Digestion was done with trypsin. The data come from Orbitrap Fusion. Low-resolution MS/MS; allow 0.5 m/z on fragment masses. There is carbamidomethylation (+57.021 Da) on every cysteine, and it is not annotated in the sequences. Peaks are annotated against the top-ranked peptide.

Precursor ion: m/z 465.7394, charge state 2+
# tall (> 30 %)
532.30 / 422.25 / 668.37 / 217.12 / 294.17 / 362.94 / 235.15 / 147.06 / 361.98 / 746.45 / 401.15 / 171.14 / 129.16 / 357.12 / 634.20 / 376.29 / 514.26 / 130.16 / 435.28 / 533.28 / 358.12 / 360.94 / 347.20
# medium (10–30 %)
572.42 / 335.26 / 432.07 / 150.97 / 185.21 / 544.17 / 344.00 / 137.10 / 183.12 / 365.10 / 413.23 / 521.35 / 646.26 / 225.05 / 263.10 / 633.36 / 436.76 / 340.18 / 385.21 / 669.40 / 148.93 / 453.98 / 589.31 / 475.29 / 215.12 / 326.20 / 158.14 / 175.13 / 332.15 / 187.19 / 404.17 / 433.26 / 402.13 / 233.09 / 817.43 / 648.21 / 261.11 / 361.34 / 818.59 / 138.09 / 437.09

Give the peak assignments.
147.06 y1, 294.17 y2, 365.10 y3, 422.25 y4, 521.35 y5, 261.11 y5++, 668.37 y6, 263.10 b2, 129.16 y1-H2O, 347.20 y3-H2O, 235.15 a2, 669.40 y6 iso1

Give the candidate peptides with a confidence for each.
  FDFVGAFK (confidence 0.99)